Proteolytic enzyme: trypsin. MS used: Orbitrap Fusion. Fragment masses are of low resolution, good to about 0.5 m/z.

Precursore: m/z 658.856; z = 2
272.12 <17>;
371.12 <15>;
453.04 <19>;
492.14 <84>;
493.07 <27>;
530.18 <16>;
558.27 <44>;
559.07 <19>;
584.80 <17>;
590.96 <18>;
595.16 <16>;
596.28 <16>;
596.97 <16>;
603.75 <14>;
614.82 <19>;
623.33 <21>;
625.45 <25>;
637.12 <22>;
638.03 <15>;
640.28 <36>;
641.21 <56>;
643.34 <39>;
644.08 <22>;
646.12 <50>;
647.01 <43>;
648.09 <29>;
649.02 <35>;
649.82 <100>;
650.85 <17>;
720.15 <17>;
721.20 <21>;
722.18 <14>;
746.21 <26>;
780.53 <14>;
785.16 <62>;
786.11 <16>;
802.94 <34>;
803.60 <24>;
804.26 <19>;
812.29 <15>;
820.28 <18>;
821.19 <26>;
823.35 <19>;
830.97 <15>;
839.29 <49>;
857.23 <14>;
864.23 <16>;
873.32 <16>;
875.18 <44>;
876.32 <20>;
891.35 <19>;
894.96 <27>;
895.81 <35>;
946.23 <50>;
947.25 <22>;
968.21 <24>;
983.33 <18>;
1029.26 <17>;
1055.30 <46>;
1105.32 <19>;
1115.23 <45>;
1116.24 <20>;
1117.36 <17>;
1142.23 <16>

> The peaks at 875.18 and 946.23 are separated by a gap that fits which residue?
Here the gap is 71.05, a match for alanine (A) with its residue mass of 71.04.

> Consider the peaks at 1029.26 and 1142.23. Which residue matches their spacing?
Gap: 112.97 | Match: leucine or isoleucine (L/I) | Residue mass: 113.08

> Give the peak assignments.
b4 371.12, y4 530.18, parent-H2O++ 649.82, y6 746.21, y7-H2O 857.23, y7 875.18, y7 iso1 876.32, y8 946.23, y8 iso1 947.25, b10 1029.26, b11 1142.23

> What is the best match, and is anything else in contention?
GLSLAESEELLR (0.98)

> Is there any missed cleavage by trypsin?
Count: 0.

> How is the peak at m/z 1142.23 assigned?
It is b11 at m/z 1142.23: the first 11 residues (GLSLAESEELL), charge 1+.

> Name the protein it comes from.
Hcy-binding domain-containing protein (KP509_35G050600, A0A8T2QG40), residues 83 to 94.